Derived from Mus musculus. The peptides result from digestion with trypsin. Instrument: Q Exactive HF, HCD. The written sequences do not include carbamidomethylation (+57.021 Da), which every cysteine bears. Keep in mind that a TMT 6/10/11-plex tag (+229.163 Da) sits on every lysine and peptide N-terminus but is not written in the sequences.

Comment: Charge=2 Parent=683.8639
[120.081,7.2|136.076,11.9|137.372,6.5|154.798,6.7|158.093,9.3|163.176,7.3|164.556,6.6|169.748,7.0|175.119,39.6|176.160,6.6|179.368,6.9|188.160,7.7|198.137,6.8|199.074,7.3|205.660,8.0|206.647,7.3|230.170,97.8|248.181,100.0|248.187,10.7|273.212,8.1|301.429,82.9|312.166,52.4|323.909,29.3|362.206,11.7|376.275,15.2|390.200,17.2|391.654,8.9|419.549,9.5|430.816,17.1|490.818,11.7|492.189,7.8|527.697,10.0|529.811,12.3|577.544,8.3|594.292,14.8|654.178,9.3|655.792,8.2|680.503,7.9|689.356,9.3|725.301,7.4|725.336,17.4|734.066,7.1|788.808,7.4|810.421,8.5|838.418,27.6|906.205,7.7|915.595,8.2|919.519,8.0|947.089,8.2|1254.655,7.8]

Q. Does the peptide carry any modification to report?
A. Nope.

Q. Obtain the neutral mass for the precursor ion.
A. 1365.713 Da, i.e. (m/z − 1.00728) × 2.

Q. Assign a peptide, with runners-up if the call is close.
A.
* CFGMLLSPGR [confident, 98%]

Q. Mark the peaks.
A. tag ion = 230.170 | y(3)-NH3 = 312.166 | y(1) = 175.119 | b(5) = 838.418 | b(4) = 725.336 | b(1) = 390.200 | b(3) = 594.292 | a(1) = 362.206 | y(1)-NH3 = 158.093 | a(5) = 810.421 | imm. F = 120.081

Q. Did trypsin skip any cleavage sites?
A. Zero missed sites.